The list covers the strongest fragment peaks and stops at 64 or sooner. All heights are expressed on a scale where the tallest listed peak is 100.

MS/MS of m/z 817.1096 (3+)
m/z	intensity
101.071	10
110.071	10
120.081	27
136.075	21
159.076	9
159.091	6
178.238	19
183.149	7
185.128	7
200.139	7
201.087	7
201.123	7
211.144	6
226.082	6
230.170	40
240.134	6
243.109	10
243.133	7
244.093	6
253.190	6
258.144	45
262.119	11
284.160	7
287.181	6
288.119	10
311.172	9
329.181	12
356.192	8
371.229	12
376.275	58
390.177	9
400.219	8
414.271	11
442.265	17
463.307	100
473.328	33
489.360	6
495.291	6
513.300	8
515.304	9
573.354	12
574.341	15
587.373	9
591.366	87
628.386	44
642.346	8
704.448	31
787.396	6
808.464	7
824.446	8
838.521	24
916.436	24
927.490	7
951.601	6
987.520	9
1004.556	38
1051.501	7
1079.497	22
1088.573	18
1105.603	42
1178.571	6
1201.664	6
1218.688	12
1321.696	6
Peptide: SGILAAESIFNQLTGENLQSK[TMT6plex]
Confidence: high
Other candidates: nothing close
PTMs: a TMT 6/10/11-plex tag on K21
Elemental formula: C104[13C]4H178N27[15N]O36
Monoisotopic mass: 2448.3063 Da
Protein match: Electron transfer flavoprotein-ubiquinone oxidoreductase (ETFDH, U5Q9M7)
Protein positions: 406-426
Species: Felis catus
Measured neutral mass: 2448.307 Da
Residues whose order the peaks leave open: S1-I3, S8-Q12, G15-N17
Annotation: 101.07 = immonium Q; 120.08 = immonium F; 159.08 = int. TG; 185.13 = int. LA; 201.09 = int. AE; 201.12 = int. SI; 226.08 = int. EN-18; 230.17 = tag ion; 240.13 = b3-18; 243.11 = int. NQ; 244.09 = int. EN; 258.14 = b3; 262.12 = int. FN; 287.18 = y3-18^2; 288.12 = int. AES; 311.17 = int. LQS-18; 329.18 = int. LQS; 356.19 = int. NQL; 371.23 = b4; 376.28 = y1; 390.18 = int. FNQ; 400.22 = int. QLTG; 414.27 = a5; 442.27 = b5; 463.31 = y2; 495.29 = b6-18; 513.30 = b6; 573.35 = y3-18; 574.34 = y3-17; 591.37 = y3; 642.35 = b7; 704.45 = y4; 824.45 = b9-18; 1004.56 = y7; 1088.57 = y8-17; 1105.60 = y8; 1201.66 = y9-17; 1218.69 = y9

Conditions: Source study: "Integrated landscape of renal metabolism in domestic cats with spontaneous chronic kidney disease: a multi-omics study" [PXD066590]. Sample origin: Felis catus. Sample conditions: material: kidney medulla. The protein sample was treated with trypsin for digestion. MS instrument: Orbitrap Fusion Lumos.